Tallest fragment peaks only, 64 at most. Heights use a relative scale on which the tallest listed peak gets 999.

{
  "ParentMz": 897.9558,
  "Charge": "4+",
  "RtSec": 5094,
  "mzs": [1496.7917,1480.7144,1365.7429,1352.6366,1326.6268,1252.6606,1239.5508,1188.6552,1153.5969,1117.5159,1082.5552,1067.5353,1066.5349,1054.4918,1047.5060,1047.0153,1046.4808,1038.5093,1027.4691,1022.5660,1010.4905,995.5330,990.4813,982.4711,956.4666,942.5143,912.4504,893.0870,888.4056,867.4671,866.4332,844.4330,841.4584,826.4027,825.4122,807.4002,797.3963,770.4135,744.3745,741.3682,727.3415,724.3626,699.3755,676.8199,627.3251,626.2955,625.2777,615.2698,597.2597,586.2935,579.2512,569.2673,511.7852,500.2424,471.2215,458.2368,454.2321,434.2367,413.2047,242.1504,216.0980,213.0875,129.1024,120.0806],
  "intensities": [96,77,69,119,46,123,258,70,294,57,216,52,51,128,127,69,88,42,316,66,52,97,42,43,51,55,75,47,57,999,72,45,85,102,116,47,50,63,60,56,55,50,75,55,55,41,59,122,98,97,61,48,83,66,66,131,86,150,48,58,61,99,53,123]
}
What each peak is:
- y4+, 458.2368
- y5+, 586.2935
- y6+, 699.3755
- y7+, 770.4135
- y8+, 867.4671
- y8++, 434.2367
- y9+, 995.5330
- y10+, 1082.5552
- y11+, 1153.5969
- y12+, 1252.6606
- y13+, 1365.7429
- y14+, 1496.7917
- b5+, 471.2215
- b7+, 615.2698
- b9+, 825.4122
- b10+, 912.4504
- b11+, 1027.4691
- b13+, 1239.5508
- b14+, 1352.6366
- b15+, 1480.7144
- y5-NH3+, 569.2673
- b7-H2O+, 597.2597
- b9-H2O+, 807.4002
- int DP, 213.0875
- int SQ, 216.0980
- int IQ, 242.1504
- int PLSD, 413.2047
- int PDIQ, 454.2321
Candidates:
1. TSGPQGSPLSDPDIQITGNNIMLVASQPALQGPER, probability 99%
Modified residues: none | Chemical formula: C152H250N44O54S | Mass error: +1.4 ppm | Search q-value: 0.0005 | Protein: Heparan sulfate proteoglycan 2 (Hspg2, F1LTJ5) | Protein positions: 1438-1472 | Organism: Rattus norvegicus | Measured neutral mass: 3587.794 Da | Residues the ladder does not order: T1-Q5, G6-S7, P8-L9, P12-D13, I16-I21, G32-R35

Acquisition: This one is from Rattus norvegicus. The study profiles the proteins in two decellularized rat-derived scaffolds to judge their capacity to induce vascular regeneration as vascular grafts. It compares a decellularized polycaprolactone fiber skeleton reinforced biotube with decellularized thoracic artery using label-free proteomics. Experimental condition: material: decellularized polycaprolactone fiber reinforced biotube. Enzyme: trypsin. Instrument and fragmentation method: Orbitrap Fusion, HCD.